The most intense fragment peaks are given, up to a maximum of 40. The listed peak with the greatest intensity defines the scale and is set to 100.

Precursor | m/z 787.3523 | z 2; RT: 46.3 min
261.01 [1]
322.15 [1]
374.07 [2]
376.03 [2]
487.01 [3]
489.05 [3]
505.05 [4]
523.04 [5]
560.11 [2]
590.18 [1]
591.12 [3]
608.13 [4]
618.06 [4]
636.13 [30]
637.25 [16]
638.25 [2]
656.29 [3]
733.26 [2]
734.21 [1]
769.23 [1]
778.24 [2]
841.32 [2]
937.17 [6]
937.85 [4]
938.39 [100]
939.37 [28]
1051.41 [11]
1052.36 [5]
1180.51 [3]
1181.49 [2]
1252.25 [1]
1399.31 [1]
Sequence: FDMELPGFGEEFR
How sure: 0.99
Next best: nothing close
Modified residues: none | Chemical formula: C72H100N16O22S | Explained intensity: 89% | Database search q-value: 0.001 | Organism: Halobacterium salinarum | Termini: one end was not made by the enzyme | Stretches of unproven order: F1-D2, G7-F8, G9-E11, F12-R13
Assigned peaks: 322.15 y2+; 637.25 y5+; 841.32 y7+; 938.39 y8+; 1051.41 y9+; 1180.51 y10+; 656.29 y11++; 523.04 b4+; 636.13 b5+; 733.26 b6+; 376.03 b3-H2O+; 505.05 b4-H2O+; 618.06 b5-H2O+; 608.13 a5+; 778.24 prec-H2O++; 638.25 y5+ M+1; 734.21 b6+ M+1; 939.37 y8+ M+1; 1052.36 y9+ M+1; 1181.49 y10+ M+1

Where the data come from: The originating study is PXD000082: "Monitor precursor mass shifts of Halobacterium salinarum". Organisms in this study: Halobacterium salinarum and Homo sapiens. Cells lysed; gas vesicles removed by flotation and ultracentrifugation (GV-depleted lysate); proteins trypsin-digested, C18 spin-column cleanup; LC-MS/MS on LTQ-Orbitrap XL, SEQUEST search. Experimental condition: strain: NRC-1; material: gas vesicle-depleted cell lysate; medium: complex Halobacterium medium with trace metals (CM+). The sample was digested using trypsin. Fragmentation was done with CID. Low-resolution MS/MS; allow 0.5 m/z on fragment masses.